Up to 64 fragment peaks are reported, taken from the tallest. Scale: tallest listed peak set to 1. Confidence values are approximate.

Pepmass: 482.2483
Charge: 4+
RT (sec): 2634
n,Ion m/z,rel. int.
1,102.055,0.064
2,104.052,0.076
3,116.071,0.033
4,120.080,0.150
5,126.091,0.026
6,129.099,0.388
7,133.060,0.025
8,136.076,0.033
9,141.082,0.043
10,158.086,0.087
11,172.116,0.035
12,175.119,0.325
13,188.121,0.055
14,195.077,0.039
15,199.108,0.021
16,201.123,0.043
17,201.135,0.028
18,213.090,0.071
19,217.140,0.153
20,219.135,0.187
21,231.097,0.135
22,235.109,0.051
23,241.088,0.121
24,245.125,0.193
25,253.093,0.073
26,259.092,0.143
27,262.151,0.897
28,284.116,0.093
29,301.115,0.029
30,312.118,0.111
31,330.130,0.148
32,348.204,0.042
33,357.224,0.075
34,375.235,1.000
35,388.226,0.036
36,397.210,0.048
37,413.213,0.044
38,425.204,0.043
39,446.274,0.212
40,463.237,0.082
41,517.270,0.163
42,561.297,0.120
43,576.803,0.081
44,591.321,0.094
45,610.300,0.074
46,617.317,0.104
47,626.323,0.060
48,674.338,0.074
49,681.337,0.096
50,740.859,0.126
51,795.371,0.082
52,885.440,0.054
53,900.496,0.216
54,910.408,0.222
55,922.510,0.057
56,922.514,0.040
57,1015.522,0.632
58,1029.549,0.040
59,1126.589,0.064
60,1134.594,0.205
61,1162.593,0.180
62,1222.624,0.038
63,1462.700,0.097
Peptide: EEALKPLHDFANDAISR [99%]
Modified residues: none | Calculated monoisotopic mass: 1924.9643 Da | Intensity explained: 68% | Backbone bonds with an ion: 9 of 16 | Neutral mass: 1924.964 Da | Stretches of unproven order: L4-D9, F10-A11
Annotated peaks:
a1	102.055
Imm-F	120.080
y1	175.119
y3 2+	188.121
internal IS	201.123
a2	231.097
y2-NH3	245.125
internal HD	253.093
b2	259.092
y2	262.151
internal AND	301.115
b3-H2O	312.118
b3	330.130
internal PLH	348.204
y3-H2O	357.224
y3	375.235
b4-H2O	425.204
y4	446.274
b9 2+	517.270
y5	561.297
internal PLHDF	610.300
b11-H2O 2+	617.317
b11 2+	626.323
b12-H2O 2+	674.338
internal PLHDFA	681.337
b13 2+	740.859
b8-H2O	900.496
b9-H2O	1015.522
b10-H2O	1162.593
b13-H2O	1462.700

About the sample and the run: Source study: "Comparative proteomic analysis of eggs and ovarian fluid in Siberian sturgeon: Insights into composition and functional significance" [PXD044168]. organism=Acipenser baerii. Proteolysis: trypsin. The peptides were measured on Orbitrap Exploris 480.